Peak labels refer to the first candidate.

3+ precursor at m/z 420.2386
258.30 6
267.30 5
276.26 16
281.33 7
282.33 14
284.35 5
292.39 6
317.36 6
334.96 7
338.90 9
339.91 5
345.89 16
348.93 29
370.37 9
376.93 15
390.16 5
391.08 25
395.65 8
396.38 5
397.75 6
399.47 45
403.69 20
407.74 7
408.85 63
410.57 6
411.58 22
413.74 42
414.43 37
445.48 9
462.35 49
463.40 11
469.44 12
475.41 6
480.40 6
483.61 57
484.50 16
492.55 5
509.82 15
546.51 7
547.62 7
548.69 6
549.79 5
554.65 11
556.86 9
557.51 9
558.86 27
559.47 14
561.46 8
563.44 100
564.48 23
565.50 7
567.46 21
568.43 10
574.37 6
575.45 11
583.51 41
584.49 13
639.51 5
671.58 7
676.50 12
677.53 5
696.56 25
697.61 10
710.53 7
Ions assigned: 276.26 y2 +EK; 462.35 y4 +AD; 563.44 y5 +T; 282.33 y5^2+; 676.50 y6 +L; 338.90 y6^2+; 445.48 y8^2+ +VN; 370.37 b4; 469.44 b5 +V; 583.51 b6 +N; 292.39 b6^2+; 696.56 b7 +L; 348.93 b7^2+; 399.47 b8^2+ +T; 492.55 b10^2+ +AD; 258.30 y2-H2O; 483.61 b10-H2O^2+; 556.86 b11^2+ or y11-H2O^2+; 414.43 prec-H2O^3+; 463.40 y4 isotope; 564.48 y5 isotope; 584.49 b6 isotope; 677.53 y6 isotope; 697.61 b7 isotope
Peptide call: KGAIVNLTADEK [99%]
Modifications: none
Chemical formula: C54H95N15O19
Monoisotopic mass: 1257.6929 Da
Precursor mass error: +0.9 ppm
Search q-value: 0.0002
Order not shown by the fragments: K1-I4, A9-D10, E11-K12

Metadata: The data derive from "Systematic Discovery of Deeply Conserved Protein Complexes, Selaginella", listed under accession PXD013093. Sample organism: Selaginella moellendorffii. The protease used was trypsin. The instrument was Orbitrap Fusion Lumos. Fragment tolerance: 0.5 m/z.